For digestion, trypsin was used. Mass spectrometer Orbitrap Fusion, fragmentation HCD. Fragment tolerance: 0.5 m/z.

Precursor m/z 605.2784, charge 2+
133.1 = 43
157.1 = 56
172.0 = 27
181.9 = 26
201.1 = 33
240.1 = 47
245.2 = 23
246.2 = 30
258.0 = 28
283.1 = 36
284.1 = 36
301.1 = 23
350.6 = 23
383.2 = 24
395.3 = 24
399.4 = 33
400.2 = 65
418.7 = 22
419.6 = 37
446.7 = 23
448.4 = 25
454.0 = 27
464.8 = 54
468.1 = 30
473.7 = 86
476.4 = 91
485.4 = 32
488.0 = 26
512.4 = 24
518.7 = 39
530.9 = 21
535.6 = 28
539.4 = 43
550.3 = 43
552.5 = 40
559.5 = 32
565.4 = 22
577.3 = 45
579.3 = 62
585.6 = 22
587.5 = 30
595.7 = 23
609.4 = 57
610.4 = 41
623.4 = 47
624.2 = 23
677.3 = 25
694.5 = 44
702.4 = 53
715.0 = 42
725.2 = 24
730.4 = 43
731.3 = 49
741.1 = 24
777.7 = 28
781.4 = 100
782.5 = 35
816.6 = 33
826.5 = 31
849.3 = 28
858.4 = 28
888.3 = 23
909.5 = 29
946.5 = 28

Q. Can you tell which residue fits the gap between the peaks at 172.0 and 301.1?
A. The step is 129.1; glutamate (E) has residue mass 129.0 and matches it.

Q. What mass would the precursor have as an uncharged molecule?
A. 1208.542 Da. Working: subtract the proton mass 1.00728 from the m/z, then multiply by 2.

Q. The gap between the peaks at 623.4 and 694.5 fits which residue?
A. Spacing 71.1 -> alanine (A), residue mass 71.0.

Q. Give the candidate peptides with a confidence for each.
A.
1) GNEQSAFTEAR 0.99

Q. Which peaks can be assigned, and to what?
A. [(246.2, "y2+"), (476.4, "y4+"), (623.4, "y5+"), (694.5, "y6+"), (781.4, "y7+"), (909.5, "y8+"), (172.0, "b2+"), (301.1, "b3+"), (587.5, "b6+"), (946.5, "b9-H2O+"), (624.2, "y5+ iso1"), (782.5, "y7+ iso1")]

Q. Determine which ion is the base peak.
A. At m/z 781.4: y7+, corresponding to the last 7 residues (SAFTEAR), charge 1+.

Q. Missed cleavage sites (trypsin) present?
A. None present.